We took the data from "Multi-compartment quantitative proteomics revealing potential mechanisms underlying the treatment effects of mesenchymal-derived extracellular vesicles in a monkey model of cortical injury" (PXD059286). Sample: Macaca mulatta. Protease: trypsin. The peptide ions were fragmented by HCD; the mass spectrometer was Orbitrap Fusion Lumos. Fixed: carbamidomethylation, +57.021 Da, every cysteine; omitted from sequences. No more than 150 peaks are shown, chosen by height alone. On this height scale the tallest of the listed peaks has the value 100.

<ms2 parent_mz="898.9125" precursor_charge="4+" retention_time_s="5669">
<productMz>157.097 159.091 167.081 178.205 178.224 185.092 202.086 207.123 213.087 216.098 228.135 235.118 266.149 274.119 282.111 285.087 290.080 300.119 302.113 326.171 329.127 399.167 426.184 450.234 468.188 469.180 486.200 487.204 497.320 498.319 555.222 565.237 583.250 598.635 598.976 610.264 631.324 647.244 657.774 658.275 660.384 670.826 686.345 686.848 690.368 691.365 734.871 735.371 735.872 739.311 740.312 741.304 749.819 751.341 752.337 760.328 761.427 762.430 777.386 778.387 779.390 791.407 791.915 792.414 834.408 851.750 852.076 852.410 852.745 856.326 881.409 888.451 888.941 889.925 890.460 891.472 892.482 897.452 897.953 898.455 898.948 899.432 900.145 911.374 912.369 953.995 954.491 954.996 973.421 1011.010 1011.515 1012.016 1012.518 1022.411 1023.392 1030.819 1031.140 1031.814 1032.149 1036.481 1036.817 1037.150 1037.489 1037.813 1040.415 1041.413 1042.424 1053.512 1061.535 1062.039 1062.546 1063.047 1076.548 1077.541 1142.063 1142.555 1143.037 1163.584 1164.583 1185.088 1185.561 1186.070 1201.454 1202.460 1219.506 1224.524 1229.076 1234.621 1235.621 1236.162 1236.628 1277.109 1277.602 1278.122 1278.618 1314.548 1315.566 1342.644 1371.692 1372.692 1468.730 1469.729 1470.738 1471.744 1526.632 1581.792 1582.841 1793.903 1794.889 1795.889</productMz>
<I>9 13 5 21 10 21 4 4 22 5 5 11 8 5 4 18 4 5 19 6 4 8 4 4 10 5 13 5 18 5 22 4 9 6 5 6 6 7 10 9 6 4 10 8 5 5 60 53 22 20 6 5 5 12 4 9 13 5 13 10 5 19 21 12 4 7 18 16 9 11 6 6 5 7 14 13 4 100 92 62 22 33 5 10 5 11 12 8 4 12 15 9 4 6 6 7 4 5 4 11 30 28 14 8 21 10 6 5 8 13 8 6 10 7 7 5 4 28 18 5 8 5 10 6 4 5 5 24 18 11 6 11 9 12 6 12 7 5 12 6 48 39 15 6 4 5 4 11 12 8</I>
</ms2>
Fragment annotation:
| m/z | ion |
|---|---|
| 497.320 | y4 |
| 660.384 | y5 |
| 761.427 | y6 |
| 890.460 | y7 |
| 1076.548 | y8 |
| 1163.584 | y9 |
| 1234.621 | y10 |
| 1371.692 | y11 |
| 686.345 | y11++ |
| 1468.730 | y12 |
| 734.871 | y12++ |
| 1581.792 | y13 |
| 791.407 | y13++ |
| 1793.903 | y15 |
| 598.635 | y15+++ |
| 953.995 | y16++ |
| 1011.010 | y17++ |
| 1061.535 | y18++ |
| 1185.088 | y20++ |
| 1277.109 | y22++ |
| 851.750 | y22+++ |
| 1036.481 | y27+++ |
| 302.113 | b2 |
| 399.167 | b3 |
| 486.200 | b4 |
| 583.250 | b5 |
| 751.341 | b7 |
| 911.374 | b8 |
| 1040.415 | b9 |
| 888.451 | y15-H2O++ |
| 888.941 | y15-NH3++ |
| 468.188 | b4-H2O |
| 565.237 | b5-H2O |
| 1022.411 | b9-H2O |
| 274.119 | a2 |
| 157.097 | internal-PS-CO |
| 167.081 | internal-PS-H2O |
| 185.092 | internal-PS |
| 207.123 | internal-PH-CO |
| 213.087 | internal-DP |
| 216.098 | internal-TN |
| 228.135 | internal-NL |
| 235.118 | internal-PH |
| 266.149 | internal-PPA |
| 282.111 | internal-DPS-H2O |
| 290.080 | internal-CE |
| 300.119 | internal-DPS |
| 326.171 | internal-LPD |
| 329.127 | internal-PAC |
| 450.234 | internal-PSPPA |
| 555.222 | internal-PPACE |
| 610.264 | internal-PSPPAC |
| 631.324 | internal-PDIPHA |
| 647.244 | internal-PSSCTN |
| 159.091 | imm W |
| 487.204 | b4 isotope |
| 498.319 | y4 isotope |
| 686.848 | y11++ isotope |
| 735.371 | y12++ isotope |
| 735.872 | y12++ 2nd isotope |
| 762.430 | y6 isotope |
| 791.915 | y13++ isotope |
| 792.414 | y13++ 2nd isotope |
| 954.491 | y16++ isotope |
| 954.996 | y16++ 2nd isotope |
| 1011.515 | y17++ isotope |
| 1012.016 | y17++ 2nd isotope |
| 1012.518 | y17++ 3rd isotope |
| 1036.817 | y27+++ isotope |
| 1037.150 | y27+++ 2nd isotope |
| 1037.489 | y27+++ 3rd isotope |
| 1041.413 | b9 isotope |
| 1042.424 | b9 2nd isotope |
| 1062.039 | y18++ isotope |
| 1062.546 | y18++ 2nd isotope |
| 1063.047 | y18++ 3rd isotope |
| 1164.583 | y9 isotope |
| 1235.621 | y10 isotope |
| 1236.628 | y10 2nd isotope |
| 1277.602 | y22++ isotope |
| 1372.692 | y11 isotope |
| 1469.729 | y12 isotope |
| 1470.738 | y12 2nd isotope |
| 1471.744 | y12 3rd isotope |
Match: WDPSPPACEPSSCTNLPDIPHASWETYPRPK (99%)
Chemical formula: C159H230N42O50S2; Mass error: +0.6 ppm; Matched intensity: 58%; Cleavages seen: 22 of 30; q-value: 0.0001; Observed mass: 3591.621 Da; Stretches of unproven order: W1-D2, P6-A7, P10-S11, S12-C13, P17-D18, P28-K31